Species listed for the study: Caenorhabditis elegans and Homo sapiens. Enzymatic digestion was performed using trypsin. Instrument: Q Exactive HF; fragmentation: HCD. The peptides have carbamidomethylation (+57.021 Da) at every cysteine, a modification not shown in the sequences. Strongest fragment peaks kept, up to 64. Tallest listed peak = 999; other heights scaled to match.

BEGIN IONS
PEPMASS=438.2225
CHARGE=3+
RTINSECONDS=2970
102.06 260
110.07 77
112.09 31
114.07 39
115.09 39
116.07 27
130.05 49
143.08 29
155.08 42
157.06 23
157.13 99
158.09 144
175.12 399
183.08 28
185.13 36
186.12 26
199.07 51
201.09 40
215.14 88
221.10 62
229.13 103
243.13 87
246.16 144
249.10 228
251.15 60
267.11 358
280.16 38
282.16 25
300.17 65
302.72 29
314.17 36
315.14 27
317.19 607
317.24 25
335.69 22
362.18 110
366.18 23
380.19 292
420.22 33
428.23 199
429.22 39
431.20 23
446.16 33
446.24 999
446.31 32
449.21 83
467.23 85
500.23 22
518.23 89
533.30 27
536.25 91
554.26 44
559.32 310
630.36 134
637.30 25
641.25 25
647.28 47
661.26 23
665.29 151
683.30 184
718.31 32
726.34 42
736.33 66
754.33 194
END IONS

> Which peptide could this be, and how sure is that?
- EHLSSEALEAAR, 0.99

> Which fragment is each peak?
102.06 is a1, 110.07 is imm. H, 112.09 is imm. R-NH3, 115.09 is internal-AA-CO, 143.08 is internal-AA, 157.13 is internal-AL-CO, 158.09 is y1-NH3, 175.12 is y1, 183.08 is internal-EA-H2O, 185.13 is internal-AL, 201.09 is internal-EA, 215.14 is internal-LE-CO, 229.13 is y2-NH3, 243.13 is internal-LE, 246.16 is y2, 249.10 is b2-H2O, 251.15 is internal-HL, 267.11 is b2, 280.16 is y5++, 300.17 is y3-NH3, 314.17 is internal-EAL, 317.19 is y3, 362.18 is b3-H2O, 380.19 is b3, 428.23 is y4-H2O, 446.24 is y4, 449.21 is b4-H2O, 467.23 is b4, 536.25 is b5-H2O, 554.26 is b5, 559.32 is y5, 630.36 is y6, 665.29 is b6-H2O, 683.30 is b6, 726.34 is a7, 736.33 is b7-H2O, 754.33 is b7

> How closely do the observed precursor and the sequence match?
Referenced to the computed m/z of 438.2212, the error is +2.9 ppm.

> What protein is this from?
Large ribosomal subunit protein uL16 (rpl-10L, Q09533, Caenorhabditis elegans), residues 58 to 69.